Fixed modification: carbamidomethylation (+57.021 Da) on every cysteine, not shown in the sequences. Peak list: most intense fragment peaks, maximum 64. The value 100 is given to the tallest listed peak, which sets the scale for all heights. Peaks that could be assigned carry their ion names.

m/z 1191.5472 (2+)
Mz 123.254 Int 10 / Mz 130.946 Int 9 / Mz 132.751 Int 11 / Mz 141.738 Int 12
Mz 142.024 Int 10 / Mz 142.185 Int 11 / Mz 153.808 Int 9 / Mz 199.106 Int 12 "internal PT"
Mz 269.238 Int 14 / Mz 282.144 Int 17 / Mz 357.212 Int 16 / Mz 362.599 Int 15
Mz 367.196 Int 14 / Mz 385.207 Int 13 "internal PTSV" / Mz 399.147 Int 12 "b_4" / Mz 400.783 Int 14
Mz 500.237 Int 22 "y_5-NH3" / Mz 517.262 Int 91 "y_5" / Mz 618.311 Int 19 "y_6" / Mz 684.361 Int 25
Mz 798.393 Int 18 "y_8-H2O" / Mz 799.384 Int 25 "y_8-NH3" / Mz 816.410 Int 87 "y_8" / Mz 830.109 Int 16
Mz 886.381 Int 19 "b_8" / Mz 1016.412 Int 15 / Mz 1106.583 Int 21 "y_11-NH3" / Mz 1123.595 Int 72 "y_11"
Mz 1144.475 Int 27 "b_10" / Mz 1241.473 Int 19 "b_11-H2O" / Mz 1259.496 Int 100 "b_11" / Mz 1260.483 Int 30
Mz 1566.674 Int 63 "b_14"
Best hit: GPDETKEEEEDPPLPTTPTSVN
Probability correct: 90%
Also possible: none found
Modified residues: none; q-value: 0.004; Protein: S-adenosylmethionine-dependent nucleotide dehydratase RSAD2 (RSAD2, Q8WXG1); Protein positions: 55-76; Protein's organism: Homo sapiens; Measured neutral mass: 2381.080 Da; Termini: one end was not made by the enzyme; Order taken from the database: G1-E4, T5-E8, P12-L14, P15-T16, P18-N22

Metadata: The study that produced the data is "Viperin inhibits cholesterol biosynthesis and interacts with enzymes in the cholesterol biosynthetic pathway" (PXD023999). Taxon: Homo sapiens. Experimental condition: strain: HEK293T; material: cells; genotype: 3x-FLAG-viperin overexpression; treatment: anti-FLAG pull-down; extract: anti-FLAG immunoprecipitation. The enzyme used for digestion was trypsin. These are HCD spectra acquired on Orbitrap Fusion.